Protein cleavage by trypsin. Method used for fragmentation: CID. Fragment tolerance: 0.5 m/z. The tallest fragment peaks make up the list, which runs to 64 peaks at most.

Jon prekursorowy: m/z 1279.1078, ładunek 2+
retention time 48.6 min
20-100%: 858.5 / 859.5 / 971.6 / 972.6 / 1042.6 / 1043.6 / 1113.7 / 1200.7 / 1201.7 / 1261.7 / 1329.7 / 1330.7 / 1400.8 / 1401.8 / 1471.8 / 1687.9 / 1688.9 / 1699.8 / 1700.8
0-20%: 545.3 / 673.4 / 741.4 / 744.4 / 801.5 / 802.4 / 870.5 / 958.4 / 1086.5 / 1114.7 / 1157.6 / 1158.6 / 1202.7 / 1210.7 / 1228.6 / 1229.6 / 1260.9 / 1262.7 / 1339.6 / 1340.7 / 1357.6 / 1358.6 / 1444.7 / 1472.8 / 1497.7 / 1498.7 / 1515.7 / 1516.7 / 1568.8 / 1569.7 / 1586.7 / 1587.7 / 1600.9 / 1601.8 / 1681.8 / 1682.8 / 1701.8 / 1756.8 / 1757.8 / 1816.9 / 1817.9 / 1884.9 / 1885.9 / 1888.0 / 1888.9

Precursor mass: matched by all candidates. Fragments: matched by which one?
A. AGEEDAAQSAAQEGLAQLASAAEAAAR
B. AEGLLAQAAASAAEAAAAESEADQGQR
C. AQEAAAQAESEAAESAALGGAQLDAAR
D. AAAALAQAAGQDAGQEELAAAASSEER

Option C.

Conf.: 99%
Fragment matches:
545.3 y5
673.4 y6
741.4 b8
744.4 y7
801.5 y8
802.4 y8 isotope
858.5 y9
859.5 y9 isotope
870.5 b9
971.6 y10
972.6 y10 isotope
1042.6 y11
1043.6 y11 isotope
1086.5 b11
1113.7 y12
1114.7 y12 isotope
1157.6 b12
1158.6 b12 isotope
1200.7 y13
1201.7 y13 isotope
1210.7 b13-H2O
1228.6 b13
1229.6 b13 isotope
1329.7 y14
1330.7 y14 isotope
1339.6 b14-H2O
1357.6 b14
1358.6 b14 isotope
1400.8 y15
1401.8 y15 isotope
1444.7 b15
1471.8 y16
1472.8 y16 isotope
1497.7 b16-H2O
1515.7 b16
1516.7 b16 isotope
1568.8 b17-H2O
1586.7 b17
1587.7 b17 isotope
1600.9 y17
1601.8 y17 isotope
1681.8 b18-H2O
1687.9 y18
1688.9 y18 isotope
1699.8 b18
1700.8 b18 isotope
1756.8 b19
1757.8 b19 isotope
1816.9 y19
1817.9 y19 isotope
1884.9 b21
1885.9 b21 isotope
1888.0 y20
1888.9 y20 isotope